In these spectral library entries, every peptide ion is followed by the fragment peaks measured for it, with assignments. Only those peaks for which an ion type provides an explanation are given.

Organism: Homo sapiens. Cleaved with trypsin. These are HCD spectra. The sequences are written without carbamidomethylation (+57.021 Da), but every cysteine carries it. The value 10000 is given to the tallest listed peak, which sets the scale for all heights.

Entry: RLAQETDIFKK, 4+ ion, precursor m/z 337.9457
- m/z=112.088, I=775 imm(R-NH3)
- m/z=120.081, I=1870 imm(F)
- m/z=129.103, I=6729 y1-H2O
- m/z=130.087, I=1877 y1-NH3
- m/z=147.113, I=2649 y1
- m/z=189.088, I=293 internal-TD-CO
- m/z=201.124, I=801 internal-DI-CO
- m/z=217.082, I=974 internal-TD
- m/z=229.118, I=311 internal-DI
- m/z=242.198, I=4546 a2
- m/z=251.151, I=269 y6^3+
- m/z=253.167, I=394 b2-NH3
- m/z=257.197, I=524 y2-H2O
- m/z=258.179, I=229 y2-NH3
- m/z=261.158, I=327 internal-IF
- m/z=270.193, I=10000 b2
- m/z=275.208, I=2004 y2
- m/z=276.172, I=2091 internal-FK
- m/z=313.235, I=1919 a3
- m/z=330.167, I=307 internal-TDI
- m/z=341.230, I=3716 b3
- m/z=422.277, I=2695 y3
- m/z=441.294, I=216 a4
- m/z=469.290, I=671 b4
- m/z=535.362, I=1443 y4
- m/z=650.388, I=1077 y5
- m/z=751.436, I=385 y6
Confidence in the match: 99%